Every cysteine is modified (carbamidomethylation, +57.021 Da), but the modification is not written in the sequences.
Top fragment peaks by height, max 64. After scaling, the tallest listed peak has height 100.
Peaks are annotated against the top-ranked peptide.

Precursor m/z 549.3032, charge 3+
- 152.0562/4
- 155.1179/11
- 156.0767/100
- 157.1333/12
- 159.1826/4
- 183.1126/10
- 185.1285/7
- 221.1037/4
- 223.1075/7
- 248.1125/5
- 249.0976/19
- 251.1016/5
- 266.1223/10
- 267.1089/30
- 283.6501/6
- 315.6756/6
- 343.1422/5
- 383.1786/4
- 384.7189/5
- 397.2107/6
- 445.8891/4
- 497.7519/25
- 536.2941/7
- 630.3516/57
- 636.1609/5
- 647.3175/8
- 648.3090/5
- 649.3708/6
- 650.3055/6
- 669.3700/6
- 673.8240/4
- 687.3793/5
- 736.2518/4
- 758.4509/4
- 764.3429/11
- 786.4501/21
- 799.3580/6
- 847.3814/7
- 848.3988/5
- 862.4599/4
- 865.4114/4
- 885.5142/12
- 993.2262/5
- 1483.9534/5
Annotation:
630.3516 → y6
315.6756 → y6++
687.3793 → b6
786.4501 → b7 +V
885.5142 → b8 +V
649.3708 → b12++
669.3700 → b6-H2O
384.7189 → b7-H2O++
758.4509 → a7
397.2107 → int. PALD
Candidates, best first:
- RTIQSTVVMPALDSK, probability 90%
Molecular formula: C70H124N20O23S
Calculated monoisotopic mass: 1644.8869 Da
Precursor mass error: +0.5 ppm
Cleavages seen: 5 of 14
Source protein: Pinin/SDK/MemA protein domain-containing protein (pnn-1, Q95ZQ5)
Position in protein: 125-139
Observed mass: 1644.888 Da
Order not fixed by the main ion series: R1-T6, P10-L12, D13-K15

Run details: Biological source: Caenorhabditis elegans. Sample conditions: material: whole worm lysate, RNA bait pulldown; time: gravid adult; medium: NGM plates with E. coli HB101. Digested with trypsin. The mass spectrometer was Q Exactive. Peaks come from MaxQuant's processed lists, in which most multiply charged fragments are given as 1+.